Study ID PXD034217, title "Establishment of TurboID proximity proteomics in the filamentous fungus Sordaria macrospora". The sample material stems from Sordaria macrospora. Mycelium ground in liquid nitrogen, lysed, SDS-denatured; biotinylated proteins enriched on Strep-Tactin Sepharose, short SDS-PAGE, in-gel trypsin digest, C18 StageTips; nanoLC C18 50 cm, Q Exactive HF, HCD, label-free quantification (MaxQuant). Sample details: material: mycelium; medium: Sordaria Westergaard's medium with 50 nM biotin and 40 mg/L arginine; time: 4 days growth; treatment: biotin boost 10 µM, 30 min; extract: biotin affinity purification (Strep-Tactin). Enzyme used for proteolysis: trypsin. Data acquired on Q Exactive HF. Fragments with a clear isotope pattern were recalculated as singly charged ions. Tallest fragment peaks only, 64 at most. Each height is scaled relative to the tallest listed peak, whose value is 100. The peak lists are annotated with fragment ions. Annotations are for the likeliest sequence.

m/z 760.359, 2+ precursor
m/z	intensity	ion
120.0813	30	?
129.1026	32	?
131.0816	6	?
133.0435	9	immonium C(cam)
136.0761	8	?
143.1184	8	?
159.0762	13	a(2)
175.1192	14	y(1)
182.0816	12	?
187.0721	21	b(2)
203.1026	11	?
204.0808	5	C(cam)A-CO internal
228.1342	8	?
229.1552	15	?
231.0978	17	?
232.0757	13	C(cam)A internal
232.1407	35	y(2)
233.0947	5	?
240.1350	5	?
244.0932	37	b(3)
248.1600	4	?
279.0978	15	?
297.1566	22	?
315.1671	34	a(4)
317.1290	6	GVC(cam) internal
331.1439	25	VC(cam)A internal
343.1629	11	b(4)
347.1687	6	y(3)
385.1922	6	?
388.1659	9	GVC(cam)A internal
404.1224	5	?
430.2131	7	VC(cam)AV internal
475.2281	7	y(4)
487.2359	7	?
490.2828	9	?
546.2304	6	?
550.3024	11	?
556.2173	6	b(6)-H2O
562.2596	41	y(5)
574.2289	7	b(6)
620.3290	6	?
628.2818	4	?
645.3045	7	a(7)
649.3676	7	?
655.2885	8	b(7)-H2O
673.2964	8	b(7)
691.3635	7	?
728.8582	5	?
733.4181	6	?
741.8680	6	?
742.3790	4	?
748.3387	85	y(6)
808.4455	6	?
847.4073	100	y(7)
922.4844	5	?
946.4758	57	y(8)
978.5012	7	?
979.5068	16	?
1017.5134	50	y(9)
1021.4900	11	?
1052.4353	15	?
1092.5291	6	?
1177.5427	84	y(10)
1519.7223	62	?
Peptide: GEGVC(cam)AVVWSQDGR [fairly high, 90%]
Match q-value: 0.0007 | Observed mass: 1518.703 Da